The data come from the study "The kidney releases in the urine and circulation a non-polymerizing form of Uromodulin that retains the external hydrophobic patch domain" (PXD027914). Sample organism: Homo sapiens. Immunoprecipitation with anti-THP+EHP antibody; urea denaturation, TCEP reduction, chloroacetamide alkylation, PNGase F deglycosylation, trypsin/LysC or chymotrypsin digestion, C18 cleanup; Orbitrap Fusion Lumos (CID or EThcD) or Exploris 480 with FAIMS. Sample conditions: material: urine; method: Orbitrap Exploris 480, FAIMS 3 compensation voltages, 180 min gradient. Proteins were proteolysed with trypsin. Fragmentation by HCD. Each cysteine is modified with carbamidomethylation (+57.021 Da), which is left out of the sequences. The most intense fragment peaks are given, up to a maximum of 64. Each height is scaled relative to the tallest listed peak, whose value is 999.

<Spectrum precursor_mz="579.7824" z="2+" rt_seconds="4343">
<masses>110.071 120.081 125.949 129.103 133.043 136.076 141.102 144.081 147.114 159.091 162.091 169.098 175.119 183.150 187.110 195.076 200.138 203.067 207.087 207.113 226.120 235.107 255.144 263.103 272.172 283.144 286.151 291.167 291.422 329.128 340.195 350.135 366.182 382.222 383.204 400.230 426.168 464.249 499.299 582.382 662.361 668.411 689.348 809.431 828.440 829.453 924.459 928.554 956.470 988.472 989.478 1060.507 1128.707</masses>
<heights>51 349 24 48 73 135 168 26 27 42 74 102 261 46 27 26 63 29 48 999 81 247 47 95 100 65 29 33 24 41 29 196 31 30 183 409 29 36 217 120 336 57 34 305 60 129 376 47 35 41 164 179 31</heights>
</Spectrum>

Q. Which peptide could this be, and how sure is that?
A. SFDFYVPQR (confident, 99%)

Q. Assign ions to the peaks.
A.
120.08 → imm(F)
136.08 → imm(Y)
175.12 → y1
207.11 → a2
226.12 → internal-PQ
235.11 → b2
263.10 → internal-FD
286.15 → y2-NH3
350.14 → b3
382.22 → y3-H2O
383.20 → y3-NH3
400.23 → y3
426.17 → internal-DFY
499.30 → y4
662.36 → y5
809.43 → y6
924.46 → y7

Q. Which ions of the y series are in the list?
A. y1, y3, y4, y5, y6 and y7.

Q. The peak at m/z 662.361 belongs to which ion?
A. The ion y5 accounts for m/z 662.361: the last 5 residues (YVPQR), charge 1+.

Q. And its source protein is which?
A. Out at first protein homolog (OAF, Q86UD1), residues 253 to 261.

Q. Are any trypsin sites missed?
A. Missed sites: 0.